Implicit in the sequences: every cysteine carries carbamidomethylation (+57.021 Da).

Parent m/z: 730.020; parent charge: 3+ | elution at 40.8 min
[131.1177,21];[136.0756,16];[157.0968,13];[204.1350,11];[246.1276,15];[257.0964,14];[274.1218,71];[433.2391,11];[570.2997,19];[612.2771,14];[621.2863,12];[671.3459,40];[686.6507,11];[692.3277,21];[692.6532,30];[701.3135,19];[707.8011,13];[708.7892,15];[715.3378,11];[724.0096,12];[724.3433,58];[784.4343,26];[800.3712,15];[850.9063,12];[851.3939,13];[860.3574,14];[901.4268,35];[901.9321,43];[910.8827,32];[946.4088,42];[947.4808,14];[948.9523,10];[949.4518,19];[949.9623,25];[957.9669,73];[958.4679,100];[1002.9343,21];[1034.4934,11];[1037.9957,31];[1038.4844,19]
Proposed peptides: {"LCLTTHANENSYLTHTQGK": "secure"}
Modified residues: only the fixed ones | Elemental formula: C92H146N28O32S | Bond coverage: 11 of 18 | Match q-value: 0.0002
Labelled peaks: 136.0756 is immonium Y, 204.1350 is y2+, 246.1276 is a2+, 274.1218 is b2+, 433.2391 is y4+, 570.2997 is y5+, 612.2771 is b11-H2O++, 621.2863 is b11++, 671.3459 is y6+, 692.3277 is y18+++, 724.0096 is p-H2O+++, 724.3433 is p-NH3+++, 784.4343 is y7+, 800.3712 is y14++, 850.9063 is y15++, 901.4268 is y16++, 901.9321 is y16++ M+1, 947.4808 is y8+, 948.9523 is y17-H2O++, 949.4518 is y17-NH3++, 957.9669 is y17++, 958.4679 is y17++ M+1, 1037.9957 is y18++

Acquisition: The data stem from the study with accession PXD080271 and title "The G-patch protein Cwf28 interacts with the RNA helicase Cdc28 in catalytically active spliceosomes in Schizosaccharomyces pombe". Organism(s): Schizosaccharomyces pombe. Sample conditions: strain: h- cwf28-TAP::KanMX4; genotype: Cwf28 C-terminally TAP-tagged; material: tandem affinity purification eluate from cells; treatment: bait: Cwf28-TAP; medium: YE + 5S, 32 °C; extract: tandem affinity purification, tryptic digest. Protease for the digest: trypsin. Acquisition: HCD on LTQ Orbitrap Elite.